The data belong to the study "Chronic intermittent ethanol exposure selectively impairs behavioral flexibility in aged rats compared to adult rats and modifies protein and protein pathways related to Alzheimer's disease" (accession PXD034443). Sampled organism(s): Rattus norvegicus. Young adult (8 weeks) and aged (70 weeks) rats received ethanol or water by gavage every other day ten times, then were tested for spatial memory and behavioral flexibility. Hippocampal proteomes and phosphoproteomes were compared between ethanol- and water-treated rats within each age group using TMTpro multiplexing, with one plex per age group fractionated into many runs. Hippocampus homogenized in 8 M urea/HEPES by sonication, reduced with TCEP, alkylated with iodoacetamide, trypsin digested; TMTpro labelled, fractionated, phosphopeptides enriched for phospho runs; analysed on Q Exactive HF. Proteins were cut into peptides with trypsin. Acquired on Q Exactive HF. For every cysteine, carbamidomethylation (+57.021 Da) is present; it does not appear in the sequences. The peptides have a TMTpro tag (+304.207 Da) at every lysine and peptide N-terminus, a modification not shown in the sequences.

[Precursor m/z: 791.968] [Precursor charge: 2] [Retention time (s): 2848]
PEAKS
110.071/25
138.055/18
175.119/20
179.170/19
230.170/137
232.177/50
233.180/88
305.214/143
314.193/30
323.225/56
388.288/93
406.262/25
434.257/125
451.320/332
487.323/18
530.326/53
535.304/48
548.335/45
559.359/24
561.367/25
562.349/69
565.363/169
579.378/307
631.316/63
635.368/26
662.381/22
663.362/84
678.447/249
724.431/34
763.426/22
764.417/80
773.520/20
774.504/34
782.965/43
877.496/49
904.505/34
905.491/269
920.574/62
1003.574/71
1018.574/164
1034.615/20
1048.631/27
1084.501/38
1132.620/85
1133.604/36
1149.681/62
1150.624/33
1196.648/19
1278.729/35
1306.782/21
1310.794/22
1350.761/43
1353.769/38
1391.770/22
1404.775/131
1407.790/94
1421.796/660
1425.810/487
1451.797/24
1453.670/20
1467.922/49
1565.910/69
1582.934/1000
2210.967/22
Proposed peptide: ETQEIINK
Est. probability: 99%
Chemical formula: C57[13C]14H121N13[15N]4O22
Bonds covered: 6 of 7
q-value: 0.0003
Observed mass: 1581.921 Da
Stretches of unproven order: E4-I5
Labelled peaks: whole tag at 305.214 | a1 at 406.262 | b1 at 434.257 | y1 at 451.320 | b2 at 535.304 | y2-NH3 at 548.335 | y2 at 565.363 | a3 at 635.368 | b3 at 663.362 | y3 at 678.447 | y4-H2O at 773.520 | y4-NH3 at 774.504 | precursor-H2O^2 at 782.965 | a5 at 877.496 | b5 at 905.491 | y5 at 920.574 | b6 at 1018.574 | y6 at 1048.631 | b7 at 1132.620 | y7 at 1149.681 | precursor at 1582.934